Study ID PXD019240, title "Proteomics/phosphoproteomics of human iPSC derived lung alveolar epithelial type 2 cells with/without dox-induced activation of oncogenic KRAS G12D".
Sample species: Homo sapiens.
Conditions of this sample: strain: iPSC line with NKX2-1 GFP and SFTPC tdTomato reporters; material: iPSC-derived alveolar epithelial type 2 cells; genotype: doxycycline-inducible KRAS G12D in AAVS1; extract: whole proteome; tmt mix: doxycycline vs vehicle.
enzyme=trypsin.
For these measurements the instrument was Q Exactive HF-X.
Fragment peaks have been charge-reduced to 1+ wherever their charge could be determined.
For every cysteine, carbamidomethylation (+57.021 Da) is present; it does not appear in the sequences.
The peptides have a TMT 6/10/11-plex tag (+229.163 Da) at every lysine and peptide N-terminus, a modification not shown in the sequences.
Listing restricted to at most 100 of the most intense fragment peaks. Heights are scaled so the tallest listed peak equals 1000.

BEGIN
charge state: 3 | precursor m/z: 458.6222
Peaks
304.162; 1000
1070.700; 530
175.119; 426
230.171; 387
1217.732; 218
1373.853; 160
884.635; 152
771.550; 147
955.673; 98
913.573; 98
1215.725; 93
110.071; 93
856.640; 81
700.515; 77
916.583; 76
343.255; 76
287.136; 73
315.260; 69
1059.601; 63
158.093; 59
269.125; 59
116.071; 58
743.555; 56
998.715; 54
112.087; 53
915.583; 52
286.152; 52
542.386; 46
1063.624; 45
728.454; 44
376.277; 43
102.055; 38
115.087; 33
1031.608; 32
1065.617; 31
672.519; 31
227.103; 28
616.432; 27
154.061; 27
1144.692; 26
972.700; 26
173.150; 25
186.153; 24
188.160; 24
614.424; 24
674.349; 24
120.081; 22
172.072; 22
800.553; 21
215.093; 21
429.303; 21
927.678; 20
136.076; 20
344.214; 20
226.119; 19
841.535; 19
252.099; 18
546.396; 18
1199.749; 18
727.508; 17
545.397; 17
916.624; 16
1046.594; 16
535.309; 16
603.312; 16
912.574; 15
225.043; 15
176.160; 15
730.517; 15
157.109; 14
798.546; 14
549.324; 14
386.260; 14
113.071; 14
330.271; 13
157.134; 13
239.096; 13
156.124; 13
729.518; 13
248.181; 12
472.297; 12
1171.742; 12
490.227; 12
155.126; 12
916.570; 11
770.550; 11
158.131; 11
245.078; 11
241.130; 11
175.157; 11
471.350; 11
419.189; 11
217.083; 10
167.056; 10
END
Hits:
- IKALADER (high)
Mods: only the fixed ones
Elemental formula: C55[13C]8H110N14[15N]2O17
Precursor error: +0.3 ppm
Share of listed intensity explained: 67%
Bond coverage: 7 of 7
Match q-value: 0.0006
Measured neutral mass: 1372.845 Da
Residues the ladder does not order: none
Peak labels:
immonium E: 102.055
immonium R-17: 112.087
y1-18: 157.109
y1-17: 158.093
y1: 175.119
DE-28 internal: 217.083
whole tag: 230.171
DE internal: 245.078
y2-18: 286.152
y2-17: 287.136
y2: 304.162
a1: 315.260
b1: 343.255
y3: 419.189
KA internal: 429.303
y4: 490.227
KAL internal: 542.386
y5: 603.312
a2: 672.519
y6: 674.349
b2: 700.515
a3: 743.555
b3: 771.550
a4: 856.640
b4: 884.635
a5: 927.678
b5: 955.673
y7: 1031.608
b6: 1070.700
a7: 1171.742
b7: 1199.749
parent: 1373.853